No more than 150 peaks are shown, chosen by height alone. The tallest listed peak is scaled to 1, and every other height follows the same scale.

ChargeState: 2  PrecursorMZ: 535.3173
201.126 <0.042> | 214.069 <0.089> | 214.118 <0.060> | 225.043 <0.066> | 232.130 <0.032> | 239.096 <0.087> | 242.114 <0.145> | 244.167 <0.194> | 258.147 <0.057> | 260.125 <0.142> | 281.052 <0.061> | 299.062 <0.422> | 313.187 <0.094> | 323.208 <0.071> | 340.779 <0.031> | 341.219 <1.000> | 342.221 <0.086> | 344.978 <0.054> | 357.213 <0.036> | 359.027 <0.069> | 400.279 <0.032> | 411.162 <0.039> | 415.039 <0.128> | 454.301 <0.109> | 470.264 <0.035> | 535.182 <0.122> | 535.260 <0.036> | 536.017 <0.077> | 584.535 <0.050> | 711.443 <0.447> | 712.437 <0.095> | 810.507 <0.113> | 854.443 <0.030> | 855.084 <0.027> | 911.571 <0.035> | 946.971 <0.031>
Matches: {"TGTVGK(+72.02)LPPK": 0.90}
Modified residues: lactylation on K6; Theoretical neutral mass: 1068.6179 Da; Bond coverage: 5 of 9; From protein: Kanadaptin (SLC4A1AP, Q9BWU0); Protein positions: 567-576; Species: Homo sapiens; Observed mass: 1068.620 Da; Order not fixed by the main ion series: T1-T3, G5-K6, P9-K10
Annotated peaks:
- int TV, 201.13
- a3, 232.13
- b3-H2O, 242.11
- y2, 244.17
- int GK(+72.02), 258.15
- b3, 260.13
- y3-H2O, 323.21
- y3, 341.22
- y3+i, 342.22
- int VGK(+72.02), 357.21
- y4, 454.30
- y6, 711.44
- y7, 810.51

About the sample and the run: Sample origin: Homo sapiens. The study asks whether the sirtuins SIRT1 and SIRT3 remove lysine lactylation (Kla) and which proteins they target. Proteins from wild-type, SIRT1 knockout and SIRT3 knockout HepG2 cells were digested, and lactylated or acetylated peptides were enriched with pan-specific antibodies and quantified. Recorded for this sample: strain: HepG2; material: cells; health: hepatoblastoma; genotype: wild type; extract: lysine lactylation peptide enrichment (pan anti-Kla). The peptides come from proteins digested with trypsin. MS instrument: Q Exactive HF | fragmentation: HCD.